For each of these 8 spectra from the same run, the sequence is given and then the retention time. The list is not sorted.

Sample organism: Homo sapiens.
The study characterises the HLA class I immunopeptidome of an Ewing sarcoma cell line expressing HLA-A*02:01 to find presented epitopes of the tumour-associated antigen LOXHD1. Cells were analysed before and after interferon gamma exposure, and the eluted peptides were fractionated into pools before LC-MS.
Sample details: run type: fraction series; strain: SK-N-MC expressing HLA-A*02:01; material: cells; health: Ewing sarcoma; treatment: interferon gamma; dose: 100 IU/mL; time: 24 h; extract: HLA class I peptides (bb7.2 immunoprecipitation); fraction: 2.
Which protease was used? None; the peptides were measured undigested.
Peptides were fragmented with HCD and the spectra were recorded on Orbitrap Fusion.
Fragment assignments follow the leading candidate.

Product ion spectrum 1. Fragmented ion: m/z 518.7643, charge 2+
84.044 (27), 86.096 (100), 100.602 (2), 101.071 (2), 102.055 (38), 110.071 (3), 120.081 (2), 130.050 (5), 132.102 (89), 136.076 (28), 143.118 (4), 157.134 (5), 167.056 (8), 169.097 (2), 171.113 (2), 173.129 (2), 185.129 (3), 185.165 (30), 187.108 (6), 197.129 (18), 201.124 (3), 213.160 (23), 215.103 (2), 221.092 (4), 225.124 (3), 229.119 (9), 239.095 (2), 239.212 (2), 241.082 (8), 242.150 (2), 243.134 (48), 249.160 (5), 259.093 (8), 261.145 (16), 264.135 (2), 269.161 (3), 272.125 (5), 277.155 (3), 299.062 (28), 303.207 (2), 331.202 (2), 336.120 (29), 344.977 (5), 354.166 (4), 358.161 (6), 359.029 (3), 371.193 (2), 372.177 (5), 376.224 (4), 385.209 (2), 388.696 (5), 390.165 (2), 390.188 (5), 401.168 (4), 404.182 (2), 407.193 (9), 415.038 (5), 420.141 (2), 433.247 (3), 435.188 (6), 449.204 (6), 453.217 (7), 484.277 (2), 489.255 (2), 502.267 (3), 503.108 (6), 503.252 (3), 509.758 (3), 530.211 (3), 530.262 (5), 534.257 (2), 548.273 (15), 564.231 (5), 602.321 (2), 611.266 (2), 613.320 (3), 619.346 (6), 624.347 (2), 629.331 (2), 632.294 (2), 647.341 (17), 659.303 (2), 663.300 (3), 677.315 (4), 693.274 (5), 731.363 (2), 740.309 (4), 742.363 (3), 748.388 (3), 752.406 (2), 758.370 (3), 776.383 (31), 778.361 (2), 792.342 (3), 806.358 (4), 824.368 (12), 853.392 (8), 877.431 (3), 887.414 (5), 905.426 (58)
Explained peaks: 84.044: imm. E-18, 86.096: imm. L/I, 102.055: imm. E, 132.102: y1, 136.076: imm. Y, 185.165: a2, 187.108: int DV-28, 201.124: int VE-28, 213.160: b2, 215.103: int DV, 221.092: int YG, 229.119: int VE, 241.082: int EE-18, 243.134: y2-18, 249.160: int LY-28, 259.093: int EE, 261.145: y2, 272.125: int GDV, 277.155: int LY, 336.120: int YGD, 358.161: int VEE, 372.177: y3-18, 376.224: b3, 390.188: y3, 401.168: int GDVE, 433.247: b4, 435.188: int YGDV, 449.204: int LYGD, 489.255: y4, 509.758: precursor-18^2, 530.262: b5-18, 548.273: b5, 619.346: a6, 629.331: b6-18, 647.341: b6, 748.388: a7, 758.370: b7-18, 776.383: b7, 806.358: y7-18, 824.368: y7, 877.431: a8, 887.414: b8-18, 905.426: b8
Likeliest peptide: VLYGDVEEL
Conf.: almost certain
RT (min): 79.2

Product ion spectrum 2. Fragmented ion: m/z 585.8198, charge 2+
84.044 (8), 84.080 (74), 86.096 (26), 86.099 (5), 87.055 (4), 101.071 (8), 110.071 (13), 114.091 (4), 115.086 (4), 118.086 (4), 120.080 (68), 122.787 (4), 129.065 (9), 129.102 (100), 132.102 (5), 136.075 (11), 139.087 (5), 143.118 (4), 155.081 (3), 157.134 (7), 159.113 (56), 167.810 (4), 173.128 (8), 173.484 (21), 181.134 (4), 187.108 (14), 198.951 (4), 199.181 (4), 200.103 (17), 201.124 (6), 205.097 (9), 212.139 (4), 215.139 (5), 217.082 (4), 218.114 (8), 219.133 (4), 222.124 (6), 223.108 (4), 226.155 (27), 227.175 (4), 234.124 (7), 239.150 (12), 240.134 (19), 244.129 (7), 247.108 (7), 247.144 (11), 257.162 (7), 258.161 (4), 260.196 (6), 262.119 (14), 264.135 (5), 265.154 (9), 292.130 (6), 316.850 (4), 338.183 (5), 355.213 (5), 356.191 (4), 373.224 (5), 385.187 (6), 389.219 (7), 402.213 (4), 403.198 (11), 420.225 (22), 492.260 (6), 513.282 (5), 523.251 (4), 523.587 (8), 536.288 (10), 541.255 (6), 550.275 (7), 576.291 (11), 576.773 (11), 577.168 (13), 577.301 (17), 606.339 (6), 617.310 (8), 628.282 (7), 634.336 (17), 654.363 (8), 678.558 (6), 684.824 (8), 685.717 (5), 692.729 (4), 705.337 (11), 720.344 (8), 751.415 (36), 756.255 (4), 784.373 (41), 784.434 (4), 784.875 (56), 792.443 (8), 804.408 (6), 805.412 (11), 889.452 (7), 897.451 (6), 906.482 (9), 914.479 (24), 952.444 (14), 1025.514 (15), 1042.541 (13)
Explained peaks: 84.044: imm. Q-17, 84.080: imm. K-17, 87.055: imm. N, 101.071: imm. Q, 118.086: y1, 120.080: imm. F, 136.075: imm. Y, 239.150: b2-18, 240.134: b2-17, 247.144: y2-18, 257.162: b2, 265.154: y2, 373.224: int PKF, 389.219: int YPK, 402.213: b3-18, 403.198: b3-17, 420.225: b3, 536.288: int YPKF, 577.301: precursor-17^2, 634.336: int PKFNF, 654.363: y5, 751.415: y6, 792.443: b6, 889.452: b7-17, 897.451: y7-17, 906.482: b7, 914.479: y7, 1025.514: y8-17, 1042.541: y8
Likeliest peptide: KQYPKFNFV
Conf.: almost certain
RT (min): 54.1

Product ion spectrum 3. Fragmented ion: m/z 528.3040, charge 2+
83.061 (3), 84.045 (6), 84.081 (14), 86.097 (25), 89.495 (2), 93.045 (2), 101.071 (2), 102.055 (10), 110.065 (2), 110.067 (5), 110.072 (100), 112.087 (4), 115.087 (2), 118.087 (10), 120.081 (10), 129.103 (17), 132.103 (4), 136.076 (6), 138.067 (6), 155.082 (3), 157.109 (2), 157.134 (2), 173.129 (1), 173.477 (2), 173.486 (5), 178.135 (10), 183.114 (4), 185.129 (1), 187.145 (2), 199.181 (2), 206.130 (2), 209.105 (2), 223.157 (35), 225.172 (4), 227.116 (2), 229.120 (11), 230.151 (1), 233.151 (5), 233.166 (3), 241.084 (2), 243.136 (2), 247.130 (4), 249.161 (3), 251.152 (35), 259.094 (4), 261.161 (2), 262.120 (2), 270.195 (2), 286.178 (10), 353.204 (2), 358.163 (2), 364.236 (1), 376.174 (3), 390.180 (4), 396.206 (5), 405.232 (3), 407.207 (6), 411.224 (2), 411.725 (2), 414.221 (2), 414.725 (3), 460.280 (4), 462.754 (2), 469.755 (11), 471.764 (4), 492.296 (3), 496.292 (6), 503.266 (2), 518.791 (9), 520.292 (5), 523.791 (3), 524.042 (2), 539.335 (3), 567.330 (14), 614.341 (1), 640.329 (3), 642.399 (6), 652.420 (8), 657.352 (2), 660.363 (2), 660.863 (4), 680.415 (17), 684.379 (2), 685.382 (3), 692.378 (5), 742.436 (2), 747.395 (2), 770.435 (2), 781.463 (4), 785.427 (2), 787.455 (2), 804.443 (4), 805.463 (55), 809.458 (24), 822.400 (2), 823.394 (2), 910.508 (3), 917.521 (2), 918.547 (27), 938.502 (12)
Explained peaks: 86.097: imm. L/I, 110.072: imm. H, 112.087: imm. R-17, 132.103: y1, 136.076: imm. Y, 155.082: int PG, 223.157: a2, 251.152: b2, 270.195: int RI, 286.178: y3, 396.206: b3-18, 407.207: int YSR, 414.221: b3, 520.292: int LYSR, 640.329: b5-17, 642.399: y6, 657.352: b5, 770.435: b6, 787.455: y7-18, 805.463: y7, 918.547: y8
Likeliest peptide: HLYSRIPGL
Conf.: almost certain
RT (min): 59.0

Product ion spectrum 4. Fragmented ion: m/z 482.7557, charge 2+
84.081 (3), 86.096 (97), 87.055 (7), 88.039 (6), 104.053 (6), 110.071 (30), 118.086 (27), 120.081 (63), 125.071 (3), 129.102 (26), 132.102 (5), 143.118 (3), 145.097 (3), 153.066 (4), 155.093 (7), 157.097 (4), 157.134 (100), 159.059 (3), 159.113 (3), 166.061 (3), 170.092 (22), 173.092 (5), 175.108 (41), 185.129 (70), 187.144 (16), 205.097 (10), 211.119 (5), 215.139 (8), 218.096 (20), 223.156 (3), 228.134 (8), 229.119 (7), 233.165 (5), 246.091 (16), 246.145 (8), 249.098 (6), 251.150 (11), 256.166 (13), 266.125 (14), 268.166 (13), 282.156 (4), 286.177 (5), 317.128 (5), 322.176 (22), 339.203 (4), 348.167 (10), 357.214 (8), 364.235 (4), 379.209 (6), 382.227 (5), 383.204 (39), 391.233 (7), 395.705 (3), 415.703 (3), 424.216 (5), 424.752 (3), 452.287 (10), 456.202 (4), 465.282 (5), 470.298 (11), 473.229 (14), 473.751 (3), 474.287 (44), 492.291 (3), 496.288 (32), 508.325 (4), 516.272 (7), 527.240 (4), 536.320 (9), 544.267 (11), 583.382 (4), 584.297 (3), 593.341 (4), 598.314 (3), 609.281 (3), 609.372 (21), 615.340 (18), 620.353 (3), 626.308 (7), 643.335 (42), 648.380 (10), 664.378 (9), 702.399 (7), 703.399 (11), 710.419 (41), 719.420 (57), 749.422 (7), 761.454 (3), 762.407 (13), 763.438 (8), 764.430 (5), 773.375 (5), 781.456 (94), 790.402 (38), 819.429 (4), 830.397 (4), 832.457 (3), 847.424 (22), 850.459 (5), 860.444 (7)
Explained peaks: 87.055: a1, 104.053: imm. M, 118.086: y1, 120.081: imm. F, 157.097: y2-18, 175.108: y2, 218.096: a2, 246.091: b2, 317.128: b3, 322.176: y3, 395.705: b7^2, 415.703: b8-17^2, 424.216: b8^2, 456.202: b4-17, 473.229: b4, 473.751: precursor-18^2, 516.272: a5, 527.240: b5-17, 544.267: b5, 615.340: a6, 626.308: b6-17, 643.335: b6, 648.380: y6, 702.399: y7-17, 719.420: y7, 762.407: a7, 773.375: b7-17, 790.402: b7, 819.429: a8, 830.397: b8-17, 847.424: b8, 850.459: y8
Likeliest peptide: NMARAVFGV
Conf.: almost certain
Apparently also in the isolation window: ALATLIHQV, 2+, precursor 483.29. Ions: 185.129: b2, 246.145: y2, 256.166: b3, 357.214: b4, 383.204: y3, 470.298: b5, 496.288: y4, 583.382: b6, 609.372: y5, 710.419: y6, 781.456: y7
RT (min): 62.9

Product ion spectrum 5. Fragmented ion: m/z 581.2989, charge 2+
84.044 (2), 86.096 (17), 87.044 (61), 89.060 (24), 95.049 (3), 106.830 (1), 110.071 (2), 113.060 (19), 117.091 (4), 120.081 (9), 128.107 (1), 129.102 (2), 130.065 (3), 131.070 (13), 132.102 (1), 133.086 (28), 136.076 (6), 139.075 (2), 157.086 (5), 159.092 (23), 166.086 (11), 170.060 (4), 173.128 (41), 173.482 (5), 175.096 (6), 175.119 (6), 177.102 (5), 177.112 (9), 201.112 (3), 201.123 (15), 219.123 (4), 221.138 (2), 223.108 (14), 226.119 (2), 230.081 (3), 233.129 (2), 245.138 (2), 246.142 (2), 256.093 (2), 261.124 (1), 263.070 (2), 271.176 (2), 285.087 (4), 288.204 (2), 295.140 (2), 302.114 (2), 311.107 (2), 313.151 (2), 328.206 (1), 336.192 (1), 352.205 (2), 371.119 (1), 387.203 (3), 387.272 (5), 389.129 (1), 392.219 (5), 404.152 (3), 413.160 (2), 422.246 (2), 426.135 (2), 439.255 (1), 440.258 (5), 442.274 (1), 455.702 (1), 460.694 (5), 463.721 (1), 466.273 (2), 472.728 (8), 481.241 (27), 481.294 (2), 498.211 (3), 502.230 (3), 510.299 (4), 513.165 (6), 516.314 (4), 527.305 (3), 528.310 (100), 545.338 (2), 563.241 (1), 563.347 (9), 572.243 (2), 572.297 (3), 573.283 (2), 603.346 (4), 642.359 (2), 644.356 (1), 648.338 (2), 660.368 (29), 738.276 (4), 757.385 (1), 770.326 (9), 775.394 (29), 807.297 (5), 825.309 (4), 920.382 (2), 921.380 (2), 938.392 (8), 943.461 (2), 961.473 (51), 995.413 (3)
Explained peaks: 84.044: imm. E-18, 86.096: imm. L/I, 159.092: imm. W, 173.128: a2, 175.119: y1, 201.123: b2, 271.176: y2-17, 288.204: y2, 387.203: b3, 387.272: y3, 389.129: int DGSE, 472.728: y8-17^2, 481.241: y8^2, 502.230: b4, 516.314: y4, 572.297: precursor-18^2, 603.346: y5, 642.359: y6-18, 660.368: y6, 757.385: y7-18, 775.394: y7, 943.461: y8-18, 961.473: y8
Likeliest peptide: SIWDGSEVLR
Conf.: almost certain
Apparently also in the isolation window: YM(ox)DSPQSIGF, 2+, precursor 580.75. Ions: 166.086: y1, 223.108: y2, 311.107: b2, 336.192: y3, 426.135: b3, 513.165: b4, 648.338: y6, 738.276: b6, 825.309: b7, 938.392: b8, 995.413: b9
RT (min): 71.2

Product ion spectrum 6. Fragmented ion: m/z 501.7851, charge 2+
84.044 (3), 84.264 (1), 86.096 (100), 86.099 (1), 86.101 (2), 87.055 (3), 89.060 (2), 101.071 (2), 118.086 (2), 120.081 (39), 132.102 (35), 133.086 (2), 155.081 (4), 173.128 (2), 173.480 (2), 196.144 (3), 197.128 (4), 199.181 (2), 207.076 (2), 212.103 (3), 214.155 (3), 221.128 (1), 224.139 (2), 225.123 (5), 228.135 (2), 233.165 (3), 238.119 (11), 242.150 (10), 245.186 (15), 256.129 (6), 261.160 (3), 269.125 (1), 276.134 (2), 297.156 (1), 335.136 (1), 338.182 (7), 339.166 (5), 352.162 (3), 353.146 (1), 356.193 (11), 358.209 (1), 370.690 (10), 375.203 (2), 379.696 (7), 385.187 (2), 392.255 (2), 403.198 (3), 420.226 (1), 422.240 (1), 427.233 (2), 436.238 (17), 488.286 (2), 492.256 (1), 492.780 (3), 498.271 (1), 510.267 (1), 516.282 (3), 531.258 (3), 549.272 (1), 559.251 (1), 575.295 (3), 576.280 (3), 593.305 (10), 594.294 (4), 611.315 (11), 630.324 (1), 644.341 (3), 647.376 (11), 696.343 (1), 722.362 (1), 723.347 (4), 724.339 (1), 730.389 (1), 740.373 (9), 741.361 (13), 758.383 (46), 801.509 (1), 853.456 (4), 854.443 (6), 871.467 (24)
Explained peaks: 84.044: imm. Q-17, 86.096: imm. L/I, 87.055: imm. N, 101.071: a1, 120.081: imm. F, 132.102: y1, 155.081: int PG, 212.103: int NP, 214.155: a2, 224.139: b2-18, 225.123: b2-17, 228.135: int LN, 233.165: int FL-28, 238.119: int PGT-18, 242.150: b2, 245.186: y2, 256.129: int PGT, 261.160: int FL, 269.125: int NPG, 338.182: b3-18, 339.166: b3-17, 356.193: b3, 392.255: y3, 403.198: int PGTF, 492.256: b5-18, 492.780: precursor-18^2, 510.267: b5, 516.282: int PGTFL, 593.305: b6-18, 594.294: b6-17, 611.315: b6, 647.376: y6, 730.389: a7, 740.373: b7-18, 741.361: b7-17, 758.383: b7, 853.456: b8-18, 854.443: b8-17, 871.467: b8
Likeliest peptide: QLNPGTFLI
Conf.: almost certain
RT (min): 97.8

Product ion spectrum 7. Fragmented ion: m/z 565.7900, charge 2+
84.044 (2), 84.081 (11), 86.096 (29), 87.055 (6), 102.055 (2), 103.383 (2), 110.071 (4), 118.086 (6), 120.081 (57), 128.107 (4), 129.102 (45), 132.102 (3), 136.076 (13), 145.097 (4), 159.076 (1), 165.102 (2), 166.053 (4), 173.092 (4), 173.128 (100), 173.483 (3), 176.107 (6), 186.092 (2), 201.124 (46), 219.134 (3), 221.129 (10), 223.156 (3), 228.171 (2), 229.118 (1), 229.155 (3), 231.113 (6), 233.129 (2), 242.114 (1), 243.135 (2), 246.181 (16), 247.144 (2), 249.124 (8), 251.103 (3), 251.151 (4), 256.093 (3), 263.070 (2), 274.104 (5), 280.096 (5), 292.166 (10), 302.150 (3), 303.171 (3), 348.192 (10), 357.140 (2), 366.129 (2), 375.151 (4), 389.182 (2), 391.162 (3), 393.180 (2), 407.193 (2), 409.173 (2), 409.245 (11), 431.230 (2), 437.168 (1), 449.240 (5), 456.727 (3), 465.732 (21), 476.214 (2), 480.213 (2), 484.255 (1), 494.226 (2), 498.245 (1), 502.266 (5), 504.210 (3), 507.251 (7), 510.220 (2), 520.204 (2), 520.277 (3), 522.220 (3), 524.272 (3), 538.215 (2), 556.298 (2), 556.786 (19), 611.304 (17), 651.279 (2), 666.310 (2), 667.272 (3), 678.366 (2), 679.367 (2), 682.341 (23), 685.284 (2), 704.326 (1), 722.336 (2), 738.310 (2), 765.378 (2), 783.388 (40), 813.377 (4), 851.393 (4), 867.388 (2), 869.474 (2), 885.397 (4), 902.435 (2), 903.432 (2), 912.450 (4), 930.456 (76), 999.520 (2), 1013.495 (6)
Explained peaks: 84.081: imm. K-17, 86.096: imm. L/I, 118.086: y1, 120.081: imm. F, 136.076: imm. Y, 145.097: int TA-28, 159.076: int AS, 173.092: int TA, 173.128: a2, 201.124: b2, 221.129: int FT-28, 228.171: y2-18, 229.155: y2-17, 231.113: int FT-18, 246.181: y2, 249.124: int FT, 256.093: int ASD-18, 274.104: int ASD, 292.166: int YK, 348.192: b3, 366.129: int SDY, 375.151: int TASD, 407.193: int DYK, 409.245: y3, 431.230: b4-18, 437.168: int ASDY, 449.240: b4, 456.727: y8-18^2, 465.732: y8^2, 494.226: int SDYK, 498.245: b9-18^2, 502.266: b5-18, 507.251: b9^2, 520.277: b5, 524.272: y4, 556.786: precursor-18^2, 611.304: y5, 682.341: y6, 704.326: b7-18, 722.336: b7, 765.378: y7-18, 783.388: y7, 867.388: b8-18, 885.397: b8, 912.450: y8-18, 930.456: y8, 1013.495: b9
Likeliest peptide: SLFTASDYKV
Conf.: almost certain
RT (min): 65.6

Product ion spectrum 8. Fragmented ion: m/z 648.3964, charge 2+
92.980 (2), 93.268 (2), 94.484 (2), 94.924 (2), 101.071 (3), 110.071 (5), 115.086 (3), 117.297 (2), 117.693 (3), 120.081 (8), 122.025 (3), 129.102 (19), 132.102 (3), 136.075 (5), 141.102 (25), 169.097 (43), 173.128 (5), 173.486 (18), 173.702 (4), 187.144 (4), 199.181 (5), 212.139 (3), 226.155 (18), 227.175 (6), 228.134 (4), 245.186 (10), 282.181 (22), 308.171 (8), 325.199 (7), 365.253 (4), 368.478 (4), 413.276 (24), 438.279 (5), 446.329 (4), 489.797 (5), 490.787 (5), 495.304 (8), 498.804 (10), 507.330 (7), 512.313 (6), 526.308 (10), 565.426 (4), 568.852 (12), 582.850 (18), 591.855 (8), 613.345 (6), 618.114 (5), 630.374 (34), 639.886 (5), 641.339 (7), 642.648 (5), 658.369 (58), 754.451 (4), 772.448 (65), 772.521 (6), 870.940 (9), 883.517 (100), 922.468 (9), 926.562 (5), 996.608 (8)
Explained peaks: 132.102: y1, 136.075: imm. Y, 141.102: a2, 169.097: b2, 226.155: int PK, 227.175: y2-18, 245.186: y2, 282.181: int PAL, 308.171: b3-17, 325.199: b3, 413.276: y4, 438.279: b4, 490.787: b9^2, 495.304: b5, 507.330: int PKPAL, 526.308: b10^2, 582.850: b11^2, 630.374: a6, 639.886: precursor-17^2, 641.339: b6-17, 658.369: b6, 883.517: b8
Likeliest peptide: APRIGYPKPALL
Conf.: almost certain
RT (min): 59.1